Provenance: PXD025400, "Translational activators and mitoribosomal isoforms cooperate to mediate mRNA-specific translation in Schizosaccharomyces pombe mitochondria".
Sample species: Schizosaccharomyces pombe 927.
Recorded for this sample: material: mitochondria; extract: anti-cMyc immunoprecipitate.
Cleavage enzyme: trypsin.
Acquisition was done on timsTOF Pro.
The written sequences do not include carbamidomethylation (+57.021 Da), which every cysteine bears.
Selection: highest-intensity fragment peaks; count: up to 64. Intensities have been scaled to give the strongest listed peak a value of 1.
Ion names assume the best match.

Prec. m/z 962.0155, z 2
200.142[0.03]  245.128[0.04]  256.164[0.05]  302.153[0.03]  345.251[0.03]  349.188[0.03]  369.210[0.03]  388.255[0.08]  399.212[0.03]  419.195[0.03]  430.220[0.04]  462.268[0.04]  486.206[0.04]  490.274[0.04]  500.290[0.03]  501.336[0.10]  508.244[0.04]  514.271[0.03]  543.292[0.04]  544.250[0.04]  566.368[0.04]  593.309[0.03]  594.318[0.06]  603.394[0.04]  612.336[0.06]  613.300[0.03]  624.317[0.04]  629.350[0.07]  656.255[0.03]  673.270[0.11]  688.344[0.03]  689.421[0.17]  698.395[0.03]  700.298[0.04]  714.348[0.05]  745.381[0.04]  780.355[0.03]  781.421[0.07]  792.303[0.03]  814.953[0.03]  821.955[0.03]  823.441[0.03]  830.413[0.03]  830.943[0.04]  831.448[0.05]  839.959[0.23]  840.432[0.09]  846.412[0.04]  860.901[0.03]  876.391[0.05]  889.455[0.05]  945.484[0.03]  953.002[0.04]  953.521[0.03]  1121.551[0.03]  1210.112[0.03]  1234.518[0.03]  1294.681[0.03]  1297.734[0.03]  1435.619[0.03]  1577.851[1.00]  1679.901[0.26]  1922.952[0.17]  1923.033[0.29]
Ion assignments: b2 at 245.13; y4 at 388.26; y5 at 501.34; y7 at 689.42; b8 at 830.41; y16-H2O^2 at 830.94; y16-NH3^2 at 831.45; y16^2 at 839.96; precursor-H2O^2 at 953.00; precursor-NH3^2 at 953.52; b10 at 1121.55; y12 at 1294.68; y15 at 1577.85; precursor at 1923.03
Hits:
1. IMTPSVNSQYISTIGLAK 90%
PTMs: none
Molecular formula: C85H143N21O27S
Error: -1.0 ppm
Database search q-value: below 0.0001
From protein: Uncharacterized protein C29B5.04c (SPBC29B5.04c, Q9HGP1)
Residues: 176-193
Order not shown by the fragments: I1-M2, P4-V6, N7-S8, Q9-Y10, S12-T13, G15-K18